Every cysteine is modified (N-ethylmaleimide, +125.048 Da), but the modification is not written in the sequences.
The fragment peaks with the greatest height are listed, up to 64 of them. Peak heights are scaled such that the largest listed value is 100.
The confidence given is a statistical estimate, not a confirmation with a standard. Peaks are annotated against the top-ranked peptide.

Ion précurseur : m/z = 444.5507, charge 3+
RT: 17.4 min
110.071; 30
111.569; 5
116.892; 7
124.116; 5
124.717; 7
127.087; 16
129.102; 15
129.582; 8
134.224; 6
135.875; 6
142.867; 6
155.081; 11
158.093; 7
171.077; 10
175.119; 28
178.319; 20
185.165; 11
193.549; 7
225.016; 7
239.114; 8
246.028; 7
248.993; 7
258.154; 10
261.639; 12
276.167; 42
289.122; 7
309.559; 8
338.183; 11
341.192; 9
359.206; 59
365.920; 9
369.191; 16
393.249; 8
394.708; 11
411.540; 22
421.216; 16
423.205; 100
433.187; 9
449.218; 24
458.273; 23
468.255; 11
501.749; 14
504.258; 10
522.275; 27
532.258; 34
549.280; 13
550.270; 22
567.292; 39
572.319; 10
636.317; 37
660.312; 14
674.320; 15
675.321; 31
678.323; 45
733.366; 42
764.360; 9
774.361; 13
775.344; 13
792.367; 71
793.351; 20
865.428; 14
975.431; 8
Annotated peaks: immonium H (110.071); y2-H2O++ (129.582); y1-NH3 (158.093); y1 (175.119); internal HT (239.114); y2-H2O (258.154); y4++ (261.639); y2 (276.167); internal SIH (338.183); y3-CH4SO (359.206); y3 (423.205); b4-H2O (449.218); y4-CH4SO (458.273); y8++ (501.749); y4-H2O (504.258); y4 (522.275); y9-H2O++ (549.280); b5-H2O (550.270); y5-CH4SO (572.319); y5 (636.317); b6-H2O (678.323); y6 (764.360); b7-H2O (792.367); b7-NH3 (793.351); y7 (865.428)
Sequences that fit:
* ESIHTQNVM(ox)TR (99%)
Modified residues: oxidation on M9; Molecular formula: C53H90N18O20S; Calculated mass: 1330.6299 Da; Error: +0.2 ppm; Bonds covered: 8 of 10; Observed mass: 1330.630 Da; Order taken from the database: E1-I3

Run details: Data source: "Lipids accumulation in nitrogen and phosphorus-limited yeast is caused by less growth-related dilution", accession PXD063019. The study covers Yarrowia lipolytica and Rhodotorula toruloides. Conditions of this sample: strain: IFO0880; material: cells; method: label-free data-dependent acquisition, Orbitrap Fusion Lumos. Proteins were proteolysed with trypsin. Fragmentation type: HCD.